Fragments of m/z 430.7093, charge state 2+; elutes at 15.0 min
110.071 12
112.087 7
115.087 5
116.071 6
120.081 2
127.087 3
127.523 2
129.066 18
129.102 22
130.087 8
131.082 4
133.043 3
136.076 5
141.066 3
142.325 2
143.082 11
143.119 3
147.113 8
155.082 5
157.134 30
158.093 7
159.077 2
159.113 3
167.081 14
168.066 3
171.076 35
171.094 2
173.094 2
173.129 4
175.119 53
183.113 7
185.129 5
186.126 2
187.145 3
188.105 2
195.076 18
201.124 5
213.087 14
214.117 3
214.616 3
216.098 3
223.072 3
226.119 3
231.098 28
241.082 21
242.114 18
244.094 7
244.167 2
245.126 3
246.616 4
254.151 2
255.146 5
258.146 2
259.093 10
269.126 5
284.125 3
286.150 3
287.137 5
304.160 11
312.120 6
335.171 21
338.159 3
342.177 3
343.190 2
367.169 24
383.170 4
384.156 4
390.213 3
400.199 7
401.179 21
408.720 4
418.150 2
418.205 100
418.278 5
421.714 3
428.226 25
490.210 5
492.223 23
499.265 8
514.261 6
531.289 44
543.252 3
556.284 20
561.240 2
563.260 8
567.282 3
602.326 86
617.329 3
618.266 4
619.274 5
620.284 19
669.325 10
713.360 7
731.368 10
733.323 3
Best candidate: EEAINER
ID confidence: 0.99
Precursor mass error: +0.6 ppm
Intensity explained: 48%
Source protein: Resistin (RETN, Q9HD89)
Taxon: Homo sapiens
Cleavage: one end was not made by the enzyme
Order not shown by the fragments: none
Peak assignments: R-NH3 immonium = 112.087 | int(AI-CO) = 157.134 | y1-NH3+ = 158.093 | y1+ = 175.119 | int(AI) = 185.129 | int(NE-CO) = 216.098 | a2+ = 231.098 | b2-H2O+ = 241.082 | int(NE) = 244.094 | b2+ = 259.093 | y2-H2O+ = 286.150 | y2-NH3+ = 287.137 | y2+ = 304.160 | b3-H2O+ = 312.120 | y3-H2O+ = 400.199 | y3-NH3+ = 401.179 | y3+ = 418.205 | y4-NH3+ = 514.261 | y4+ = 531.289 | y5+ = 602.326 | y6-H2O+ = 713.360 | y6+ = 731.368

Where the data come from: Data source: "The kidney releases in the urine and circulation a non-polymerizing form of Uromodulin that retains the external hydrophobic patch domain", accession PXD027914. The specimen is from Homo sapiens. Recorded for this sample: material: urine; method: Orbitrap Exploris 480, FAIMS 3 compensation voltages, 180 min gradient. The digesting enzyme was trypsin. Peptides were fragmented with HCD.